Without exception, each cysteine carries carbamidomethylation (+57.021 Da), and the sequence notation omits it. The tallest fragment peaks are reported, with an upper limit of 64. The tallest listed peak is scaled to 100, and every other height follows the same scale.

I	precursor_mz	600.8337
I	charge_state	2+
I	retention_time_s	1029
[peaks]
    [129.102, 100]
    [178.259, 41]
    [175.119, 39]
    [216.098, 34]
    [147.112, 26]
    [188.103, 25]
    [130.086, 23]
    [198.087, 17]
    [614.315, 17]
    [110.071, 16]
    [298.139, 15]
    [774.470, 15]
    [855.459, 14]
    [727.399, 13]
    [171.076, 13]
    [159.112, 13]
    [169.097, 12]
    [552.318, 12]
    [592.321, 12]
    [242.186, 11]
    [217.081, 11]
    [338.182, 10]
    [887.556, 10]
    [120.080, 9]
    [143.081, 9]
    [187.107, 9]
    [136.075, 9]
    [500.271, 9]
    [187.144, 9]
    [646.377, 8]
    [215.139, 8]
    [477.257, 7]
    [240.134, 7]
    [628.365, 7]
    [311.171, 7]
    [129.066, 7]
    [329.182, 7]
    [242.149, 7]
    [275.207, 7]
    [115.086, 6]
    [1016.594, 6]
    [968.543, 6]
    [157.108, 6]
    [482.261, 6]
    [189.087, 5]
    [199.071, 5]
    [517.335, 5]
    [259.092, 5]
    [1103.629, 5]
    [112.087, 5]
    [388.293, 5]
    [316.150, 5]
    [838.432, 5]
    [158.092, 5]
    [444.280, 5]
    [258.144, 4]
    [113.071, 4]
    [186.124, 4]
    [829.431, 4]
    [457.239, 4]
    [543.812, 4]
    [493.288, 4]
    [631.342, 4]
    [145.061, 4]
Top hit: NTLQLHRYR
Confidence: confident, 99%
Lower-ranked matches: -
Mods: none; Elemental formula: C52H85N19O14; Explained intensity: 38%; Backbone bonds with an ion: 7 of 8; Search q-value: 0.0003; From protein: Large ribosomal subunit protein eL15 (RPL15, P61313); Taxon: Homo sapiens; Precursor neutral mass: 1199.653 Da; Residues the ladder does not order: H6-R7
Assigned peaks: 110.071 (Imm-H), 112.087 (Imm-R-NH3), 136.075 (Imm-Y), 157.108 (y1-H2O), 158.092 (y1-NH3), 175.119 (y1), 188.103 (a2), 198.087 (b2-H2O), 199.071 (b2-NH3), 216.098 (b2), 311.171 (b3-H2O), 329.182 (b3), 338.182 (y2), 457.239 (b4), 477.257 (y3-NH3), 493.288 (y7++), 543.812 (y8++), 552.318 (b5-H2O), 592.321 (parent-NH3++), 614.315 (y4-NH3), 631.342 (y4), 727.399 (y5-NH3), 855.459 (y6-NH3), 968.543 (y7-NH3)

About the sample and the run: The specimen is from Homo sapiens. The sample: strain: HEK293T expressing RUNX1-Clu-Myc; genotype: overexpression of RUNX1-Clu-Myc; treatment: MG132 then Lanatoside C; dose: MG132 5 µM; time: MG132 1 h, then Lanatoside C 6 h. Proteins were cut into peptides with trypsin. Instrument used: Orbitrap Fusion Lumos. Fragmentation used: HCD.